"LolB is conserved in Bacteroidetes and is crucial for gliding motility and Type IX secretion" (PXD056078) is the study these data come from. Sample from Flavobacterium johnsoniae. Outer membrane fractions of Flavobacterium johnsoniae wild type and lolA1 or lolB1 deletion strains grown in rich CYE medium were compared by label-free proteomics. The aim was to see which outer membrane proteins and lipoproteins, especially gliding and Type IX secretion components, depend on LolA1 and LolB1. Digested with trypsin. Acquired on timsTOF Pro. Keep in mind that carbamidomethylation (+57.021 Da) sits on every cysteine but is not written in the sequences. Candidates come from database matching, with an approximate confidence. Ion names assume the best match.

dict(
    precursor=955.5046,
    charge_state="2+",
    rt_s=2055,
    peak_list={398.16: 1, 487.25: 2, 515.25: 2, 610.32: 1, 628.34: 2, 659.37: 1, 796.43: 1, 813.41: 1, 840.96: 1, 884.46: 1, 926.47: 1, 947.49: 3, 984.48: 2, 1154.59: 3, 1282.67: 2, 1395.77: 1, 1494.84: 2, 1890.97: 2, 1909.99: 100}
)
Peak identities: 659.37: y5, 796.43: y6, 984.48: y8, 1154.59: y10, 1282.67: y11, 1395.77: y12, 1494.84: y13, 515.25: b5, 628.34: b6, 813.41: b8, 398.16: b4-H2O, 610.32: b6-H2O, 487.25: a5
Sequences that fit:
  TEQGVIQGLTSHYAHLR [0.99]
Modifications: none; Theoretical neutral mass: 1908.9806 Da; Precursor error: +7.3 ppm; Backbone bonds with an ion: 8 of 16; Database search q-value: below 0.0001; Neutral mass: 1908.995 Da